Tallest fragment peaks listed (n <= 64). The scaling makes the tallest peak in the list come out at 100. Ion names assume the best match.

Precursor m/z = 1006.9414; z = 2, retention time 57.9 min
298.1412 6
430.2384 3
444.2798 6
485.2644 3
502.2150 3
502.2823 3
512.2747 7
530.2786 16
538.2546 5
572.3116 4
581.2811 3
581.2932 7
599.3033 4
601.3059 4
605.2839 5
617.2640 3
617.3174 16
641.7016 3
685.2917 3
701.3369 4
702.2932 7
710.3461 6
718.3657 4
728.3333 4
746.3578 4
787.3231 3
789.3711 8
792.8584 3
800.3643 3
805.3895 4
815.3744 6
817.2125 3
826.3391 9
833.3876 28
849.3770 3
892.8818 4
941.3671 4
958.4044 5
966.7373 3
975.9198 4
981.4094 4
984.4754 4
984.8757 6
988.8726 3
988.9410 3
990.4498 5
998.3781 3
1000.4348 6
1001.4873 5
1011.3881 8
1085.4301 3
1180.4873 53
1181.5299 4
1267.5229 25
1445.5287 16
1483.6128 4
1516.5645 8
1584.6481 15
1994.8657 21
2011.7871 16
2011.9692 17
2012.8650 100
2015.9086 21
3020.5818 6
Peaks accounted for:
y4 538.25
y6 826.34
y7 941.37
y10 1180.49
y11 1267.52
y13 1483.61
y14 1584.65
y15^2+ 849.38
y16^2+ 892.88
b5 530.28
b6 617.32
b7 746.36
b8 833.39
b10 1001.49
b3-18 298.14
b5-18 512.27
b6-18 599.30
b7-18 728.33
b8-18 815.37
a7 718.37
a8 805.39
parent 2012.87
ID: DLSLTSESPAADQC[Carbamidomethyl]EDFK, probability 99%
Chemical formula: C83H129N21O35S; Theoretical neutral mass: 2011.8681 Da; Mass error: +0.1 ppm; Intensity explained: 56%; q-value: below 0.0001; Precursor neutral mass: 2011.868 Da; Residues the ladder does not order: D1-L2, P9-A10, Q13-C14, E15-K18

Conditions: The digest was prepared with trypsin. Measured on timsTOF Pro.